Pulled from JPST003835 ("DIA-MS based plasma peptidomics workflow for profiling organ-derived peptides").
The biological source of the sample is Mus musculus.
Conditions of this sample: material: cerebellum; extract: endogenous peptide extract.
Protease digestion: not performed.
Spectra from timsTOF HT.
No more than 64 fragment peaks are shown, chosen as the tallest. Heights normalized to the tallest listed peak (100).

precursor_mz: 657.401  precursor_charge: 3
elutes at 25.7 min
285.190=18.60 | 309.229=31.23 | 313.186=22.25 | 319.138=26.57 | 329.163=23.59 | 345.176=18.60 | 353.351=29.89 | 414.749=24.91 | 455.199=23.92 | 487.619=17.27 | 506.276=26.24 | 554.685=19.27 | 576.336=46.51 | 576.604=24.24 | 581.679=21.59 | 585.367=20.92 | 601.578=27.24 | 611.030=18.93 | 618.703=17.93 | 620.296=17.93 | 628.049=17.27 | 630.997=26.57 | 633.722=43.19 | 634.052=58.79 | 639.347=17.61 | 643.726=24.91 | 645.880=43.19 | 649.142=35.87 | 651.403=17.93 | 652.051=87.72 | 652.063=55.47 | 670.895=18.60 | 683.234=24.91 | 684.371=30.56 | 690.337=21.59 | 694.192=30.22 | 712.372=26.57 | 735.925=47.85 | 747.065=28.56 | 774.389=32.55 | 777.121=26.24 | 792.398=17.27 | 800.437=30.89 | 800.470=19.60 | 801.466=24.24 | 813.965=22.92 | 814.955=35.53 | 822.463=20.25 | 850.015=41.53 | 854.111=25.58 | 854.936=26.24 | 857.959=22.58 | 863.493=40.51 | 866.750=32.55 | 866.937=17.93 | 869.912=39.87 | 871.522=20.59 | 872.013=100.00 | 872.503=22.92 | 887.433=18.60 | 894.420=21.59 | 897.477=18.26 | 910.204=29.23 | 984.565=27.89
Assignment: VKVGVNGFGRIGRLVTRAA
Confidence: possible
Other contenders: none found
Assignments:
b3-H2O	309.229
y17 3+	581.679
y11 2+	585.367
precursor-H2O 3+	651.403
b13 2+	670.895
y14-NH3 2+	735.925
b8	801.466
y16-NH3 2+	813.965
y17-NH3 2+	863.493
y17 2+	872.013